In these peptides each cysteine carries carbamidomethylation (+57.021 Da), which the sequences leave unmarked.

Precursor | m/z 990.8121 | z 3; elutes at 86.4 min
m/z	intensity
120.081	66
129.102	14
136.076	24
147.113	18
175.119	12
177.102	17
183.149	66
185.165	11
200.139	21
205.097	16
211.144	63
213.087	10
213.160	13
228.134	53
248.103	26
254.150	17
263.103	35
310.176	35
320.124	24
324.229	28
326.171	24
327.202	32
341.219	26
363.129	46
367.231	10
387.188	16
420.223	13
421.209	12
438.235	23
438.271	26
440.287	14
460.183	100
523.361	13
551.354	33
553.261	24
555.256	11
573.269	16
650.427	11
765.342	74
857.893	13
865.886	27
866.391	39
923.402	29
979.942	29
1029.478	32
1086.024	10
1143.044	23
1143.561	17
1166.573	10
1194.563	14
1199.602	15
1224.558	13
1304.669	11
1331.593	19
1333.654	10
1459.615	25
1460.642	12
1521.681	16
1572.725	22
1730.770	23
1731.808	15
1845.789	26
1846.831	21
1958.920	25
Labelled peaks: {"y1 +K": 147.113, "y2 +Y": 310.176, "y3 +Q": 438.235, "y4 +D": 553.261, "y6 +PD": 765.342, "y11": 1459.615, "y14 +GTI": 1730.770, "y14++": 865.886, "y15 +D": 1845.789, "y15++": 923.402, "y16++ +L": 979.942, "y17++ +V": 1029.478, "y18++ +L": 1086.024, "y19++ +N": 1143.044, "b2 +[+43.0058]-GF": 248.103, "b3 +D": 363.129, "b4 +P": 460.183, "b5 +L": 573.269, "y1-H2O": 129.102, "y3-H2O": 420.223, "y3-NH3": 421.209, "b5-H2O": 555.256, "b20-NH3++": 1143.561, "int. PL-CO": 183.149, "int. LV-CO": 185.165, "int. LN-CO": 200.139, "int. PL": 211.144, "int. DP": 213.087, "int. LV": 213.160, "int. LN": 228.134, "int. FD": 263.103, "int. PLL": 324.229, "int. DPL": 326.171, "int. NLV": 327.202, "int. LLN": 341.219, "int. LDGT": 387.188, "int. PLLN": 438.271, "int. LNLV": 440.287, "int. PLLNL": 551.354, "int. PLLNLV": 650.427, "immonium F": 120.081, "immonium Y": 136.076, "y14++ isotope": 866.391}
Interpretation: [+43.0058]-GFDPLLNLVLDGTIEYMRDPDDQYK
Estimated confidence: 99%
Elemental formula: C132H200N32O44S; Calculated monoisotopic mass: 2969.4117 Da; Precursor error: +0.9 ppm; Intensity explained: 80%; From protein: U6 snRNA-associated Sm-like protein LSm7 (LSM7, Q9UK45); Protein positions: 39-63; Order not fixed by the main ion series: G1-F2, G12-I14, E15-D19, P20-D21

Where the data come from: The sample analysed here came from Homo sapiens. Proteolytic enzyme: trypsin. MS/MS fragmentation: HCD.